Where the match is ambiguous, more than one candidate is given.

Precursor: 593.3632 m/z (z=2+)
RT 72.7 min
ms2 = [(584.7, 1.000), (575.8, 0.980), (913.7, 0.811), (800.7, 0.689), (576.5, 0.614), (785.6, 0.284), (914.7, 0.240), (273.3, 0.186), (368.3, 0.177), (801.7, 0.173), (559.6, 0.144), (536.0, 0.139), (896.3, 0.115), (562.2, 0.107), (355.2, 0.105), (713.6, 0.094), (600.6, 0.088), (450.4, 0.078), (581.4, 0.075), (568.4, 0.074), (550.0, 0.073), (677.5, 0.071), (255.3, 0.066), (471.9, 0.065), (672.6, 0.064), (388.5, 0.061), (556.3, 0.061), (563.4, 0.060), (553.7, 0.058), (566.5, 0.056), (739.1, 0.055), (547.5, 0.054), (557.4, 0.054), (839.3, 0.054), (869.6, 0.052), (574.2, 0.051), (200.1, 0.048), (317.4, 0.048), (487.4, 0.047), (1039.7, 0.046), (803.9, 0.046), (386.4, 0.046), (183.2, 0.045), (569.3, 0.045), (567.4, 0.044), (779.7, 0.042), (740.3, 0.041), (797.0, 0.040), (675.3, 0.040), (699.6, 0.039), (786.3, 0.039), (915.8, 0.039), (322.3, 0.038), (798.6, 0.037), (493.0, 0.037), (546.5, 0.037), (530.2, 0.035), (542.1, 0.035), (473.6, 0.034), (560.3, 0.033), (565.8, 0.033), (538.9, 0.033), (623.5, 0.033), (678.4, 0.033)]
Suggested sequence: (+57.02)-NTISLLVAGLK, 0.40; something unlisted, 0.60
Observed mass: 1184.712 Da
Assignments:
584.7 → prec-H2O++
913.7 → y9
800.7 → y8
914.7 → y9 13C
273.3 → b2
368.3 → b3-H2O
801.7 → y8 13C
713.6 → y7
600.6 → y6
568.4 → b5-H2O
255.3 → b2-H2O
388.5 → y4
869.6 → b8
317.4 → y3
487.4 → y5
1039.7 → b10
386.4 → b3
699.6 → b6
798.6 → b7

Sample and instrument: Sample source (organism): Mus musculus. Recorded for this sample: run type: fraction series; material: brain; extract: whole proteome, in-gel tryptic digest; fraction: 1. Protease: trypsin. Mass spectrometer LTQ Orbitrap, fragmentation CID. Fragments were measured at unit resolution, so match them within 0.5 m/z.